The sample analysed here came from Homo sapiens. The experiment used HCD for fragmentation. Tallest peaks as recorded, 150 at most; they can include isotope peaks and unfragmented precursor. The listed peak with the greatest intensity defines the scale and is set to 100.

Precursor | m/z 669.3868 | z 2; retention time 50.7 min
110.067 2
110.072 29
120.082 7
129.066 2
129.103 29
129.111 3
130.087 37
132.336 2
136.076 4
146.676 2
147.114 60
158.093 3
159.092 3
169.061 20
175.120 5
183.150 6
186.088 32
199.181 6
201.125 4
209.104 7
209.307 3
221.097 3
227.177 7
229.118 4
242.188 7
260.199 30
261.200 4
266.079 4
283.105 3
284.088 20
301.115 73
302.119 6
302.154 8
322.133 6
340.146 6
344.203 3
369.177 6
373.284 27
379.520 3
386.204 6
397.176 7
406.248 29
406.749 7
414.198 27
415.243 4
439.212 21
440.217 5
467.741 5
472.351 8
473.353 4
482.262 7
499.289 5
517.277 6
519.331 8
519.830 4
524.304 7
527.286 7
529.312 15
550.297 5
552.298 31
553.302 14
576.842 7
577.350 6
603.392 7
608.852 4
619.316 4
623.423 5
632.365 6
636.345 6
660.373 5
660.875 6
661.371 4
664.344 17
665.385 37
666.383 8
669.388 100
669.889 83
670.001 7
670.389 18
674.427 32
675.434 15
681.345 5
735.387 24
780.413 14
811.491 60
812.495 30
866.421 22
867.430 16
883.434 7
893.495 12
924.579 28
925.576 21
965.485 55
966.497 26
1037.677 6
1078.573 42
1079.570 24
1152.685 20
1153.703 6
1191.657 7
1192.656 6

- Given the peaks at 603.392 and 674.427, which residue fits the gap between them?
  They sit 71.035 apart, and that matches alanine (A) (residue mass 71.037).

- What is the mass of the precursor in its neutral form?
  Take the m/z, subtract 1.00728, multiply what remains by 2, and you get 1336.759 Da.

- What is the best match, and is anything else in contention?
  GQDLLHAMVLLK
Confidence in the match: firm, 99%
Could also be: none found

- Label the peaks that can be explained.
  imm H at 110.072 | y1-H2O+ at 129.103 | y1-NH3+ at 130.087 | y1+ at 147.114 | a2+ at 158.093 | b2-NH3+ at 169.061 | b2+ at 186.088 | internal LL-CO at 199.181 | internal DL-CO at 201.125 | internal HA at 209.104 | internal LL at 227.177 | internal DL at 229.118 | y2-H2O+ at 242.188 | y2+ at 260.199 | y2+ 13C at 261.200 | b3-H2O+ at 283.105 | b3-NH3+ at 284.088 | b3+ at 301.115 | b3+ 13C at 302.119 | internal AMV at 302.154 | internal HAM at 340.146 | internal MVL at 344.203 | y3+ at 373.284 | a4+ at 386.204 | b4-NH3+ at 397.176 | y7++ at 406.248 | y7++ 13C at 406.749 | b4+ at 414.198 | internal HAMV at 439.212 | internal HAMV 13C at 440.217 | y4+ at 472.351 | y4+ 13C at 473.353 | a5+ at 499.289 | y9++ at 519.331 | y9++ 13C at 519.830 | b5+ at 527.286 | y10++ at 576.842 | y5+ at 603.392 | y11-NH3++ at 632.365 | a6+ at 636.345 | parent-H2O++ at 660.373 | parent-NH3++ at 660.875 | parent-NH3++ 13C at 661.371 | b6+ at 664.344 | parent++ at 669.388 | parent++ 13C at 669.889 | parent++ 13C2 at 670.389 | y6+ at 674.427 | y6+ 13C at 675.434 | b7+ at 735.387 | y7+ at 811.491 | y7+ 13C at 812.495 | b8+ at 866.421 | b8+ 13C at 867.430 | y8+ at 924.579 | y8+ 13C at 925.576 | b9+ at 965.485 | b9+ 13C at 966.497 | b10+ at 1078.573 | b10+ 13C at 1079.570 | y10+ at 1152.685 | b11+ at 1191.657 | b11+ 13C at 1192.656

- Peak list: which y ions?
  y1, y2, y3, y4, y5, y6, y7, y8, y9 and y10.

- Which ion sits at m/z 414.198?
  mz=414.198; ion=b4+; description=the first 4 residues (GQDL), charge 1+